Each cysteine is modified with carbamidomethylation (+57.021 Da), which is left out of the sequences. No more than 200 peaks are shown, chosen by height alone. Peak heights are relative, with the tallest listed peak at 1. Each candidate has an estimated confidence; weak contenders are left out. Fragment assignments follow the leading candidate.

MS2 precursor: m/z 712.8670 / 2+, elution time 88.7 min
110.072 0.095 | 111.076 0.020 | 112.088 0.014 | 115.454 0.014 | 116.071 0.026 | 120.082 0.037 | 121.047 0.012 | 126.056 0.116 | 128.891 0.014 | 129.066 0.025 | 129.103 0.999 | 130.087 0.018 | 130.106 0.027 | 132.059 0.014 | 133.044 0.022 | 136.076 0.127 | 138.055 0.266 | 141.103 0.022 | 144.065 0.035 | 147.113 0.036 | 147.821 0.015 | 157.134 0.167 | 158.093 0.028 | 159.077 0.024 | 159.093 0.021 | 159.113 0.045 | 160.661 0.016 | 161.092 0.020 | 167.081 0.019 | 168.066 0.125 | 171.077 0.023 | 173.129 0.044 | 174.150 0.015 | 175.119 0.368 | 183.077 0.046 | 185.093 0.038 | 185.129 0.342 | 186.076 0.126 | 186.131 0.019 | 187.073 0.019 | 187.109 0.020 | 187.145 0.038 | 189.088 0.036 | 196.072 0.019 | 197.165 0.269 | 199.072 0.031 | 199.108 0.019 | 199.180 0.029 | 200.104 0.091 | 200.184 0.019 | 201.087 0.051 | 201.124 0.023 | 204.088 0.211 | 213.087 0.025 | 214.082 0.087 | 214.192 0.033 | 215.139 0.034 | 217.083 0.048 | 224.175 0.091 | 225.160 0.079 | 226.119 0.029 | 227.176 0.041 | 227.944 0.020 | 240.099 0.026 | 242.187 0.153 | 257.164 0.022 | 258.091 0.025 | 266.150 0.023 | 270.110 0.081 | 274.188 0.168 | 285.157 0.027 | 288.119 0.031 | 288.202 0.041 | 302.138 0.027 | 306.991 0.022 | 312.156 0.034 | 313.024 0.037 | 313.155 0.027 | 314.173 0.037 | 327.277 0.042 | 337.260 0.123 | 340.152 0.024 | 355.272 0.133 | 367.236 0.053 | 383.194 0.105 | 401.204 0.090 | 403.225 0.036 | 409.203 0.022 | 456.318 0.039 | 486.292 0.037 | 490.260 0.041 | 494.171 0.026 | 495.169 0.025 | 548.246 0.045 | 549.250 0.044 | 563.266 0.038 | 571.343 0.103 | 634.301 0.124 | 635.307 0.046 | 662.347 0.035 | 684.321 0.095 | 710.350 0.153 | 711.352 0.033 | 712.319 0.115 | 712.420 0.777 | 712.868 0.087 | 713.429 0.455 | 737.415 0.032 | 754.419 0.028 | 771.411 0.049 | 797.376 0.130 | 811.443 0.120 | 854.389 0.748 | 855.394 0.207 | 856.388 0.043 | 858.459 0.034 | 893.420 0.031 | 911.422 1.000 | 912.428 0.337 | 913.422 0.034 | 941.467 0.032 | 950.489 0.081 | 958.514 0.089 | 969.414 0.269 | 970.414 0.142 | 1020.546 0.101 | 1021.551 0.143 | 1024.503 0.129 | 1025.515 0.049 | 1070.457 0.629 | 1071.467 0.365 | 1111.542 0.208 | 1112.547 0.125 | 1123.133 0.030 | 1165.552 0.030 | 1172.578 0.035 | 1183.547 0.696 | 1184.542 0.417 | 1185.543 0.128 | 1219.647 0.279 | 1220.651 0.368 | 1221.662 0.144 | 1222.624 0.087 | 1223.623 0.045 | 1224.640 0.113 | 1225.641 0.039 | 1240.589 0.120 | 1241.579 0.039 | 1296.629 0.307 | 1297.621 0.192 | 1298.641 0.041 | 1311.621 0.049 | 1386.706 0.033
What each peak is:
imm(R-NH3): 112.088
imm(C(cam)): 133.044
imm(Y): 136.076
y1-NH3: 158.093
y1: 175.119
a2: 214.192
b2-H2O: 224.175
b2-NH3: 225.160
b2: 242.187
y2-NH3: 257.164
y2: 274.188
a3: 327.277
b3-H2O: 337.260
b3: 355.272
y3: 403.225
b4: 456.318
y4: 563.266
b5: 571.343
y5: 634.301
y5 isotope: 635.307
parent++: 712.868
y6: 797.376
y7: 854.389
y7 isotope: 855.394
y8: 969.414
y8 isotope: 970.414
y9: 1070.457
y9 isotope: 1071.467
y10-H2O: 1165.552
y10: 1183.547
y10 isotope: 1184.542
y10 2nd isotope: 1185.543
y11: 1296.629
y11 isotope: 1297.621
Interpretation: KLLTDGYACEVR
Estimated probability: 0.99
PTMs: only the fixed ones; Chemical formula: C61H101N17O20S; Mass error: +4.6 ppm; Intensity explained: 36%; Bond coverage: 11 of 11

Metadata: This one is from Homo sapiens. Sample details: strain: HEK293T; material: cells; method: Q Exactive, data-dependent MS/MS. Proteins were subjected to digestion with trypsin. Method used for fragmentation: HCD.